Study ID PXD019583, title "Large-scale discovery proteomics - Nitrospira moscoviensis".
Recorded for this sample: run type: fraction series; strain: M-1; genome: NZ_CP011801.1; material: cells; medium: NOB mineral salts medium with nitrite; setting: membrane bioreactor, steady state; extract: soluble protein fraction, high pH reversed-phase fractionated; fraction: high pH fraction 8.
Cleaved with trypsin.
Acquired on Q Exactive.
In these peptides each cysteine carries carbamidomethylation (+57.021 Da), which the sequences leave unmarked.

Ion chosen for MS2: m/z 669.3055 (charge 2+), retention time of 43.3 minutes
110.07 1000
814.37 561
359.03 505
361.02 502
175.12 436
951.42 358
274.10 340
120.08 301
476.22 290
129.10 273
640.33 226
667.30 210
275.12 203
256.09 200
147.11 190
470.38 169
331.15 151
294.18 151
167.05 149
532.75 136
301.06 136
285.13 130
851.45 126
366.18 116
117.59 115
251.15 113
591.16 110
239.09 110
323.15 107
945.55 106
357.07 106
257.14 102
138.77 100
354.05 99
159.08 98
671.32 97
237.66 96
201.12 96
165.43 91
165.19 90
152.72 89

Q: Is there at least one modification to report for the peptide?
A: None.

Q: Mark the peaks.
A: 175.12 = y1, 667.30 = y5, 814.37 = y6, 951.42 = y7, 476.22 = y7^2+, 532.75 = y8^2+, 159.08 = b2, 274.10 = b3, 671.32 = b6, 256.09 = b3-H2O, 251.15 = int. IH, 257.14 = int. HF-CO, 285.13 = int. HF, 110.07 = imm H, 120.08 = imm F

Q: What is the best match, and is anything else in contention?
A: ASDIHFESFER
Estimated probability: 99%

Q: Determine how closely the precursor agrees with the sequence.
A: Using the theoretical m/z of 669.3097, one obtains an error of -6.2 ppm.

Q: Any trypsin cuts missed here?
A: No, none.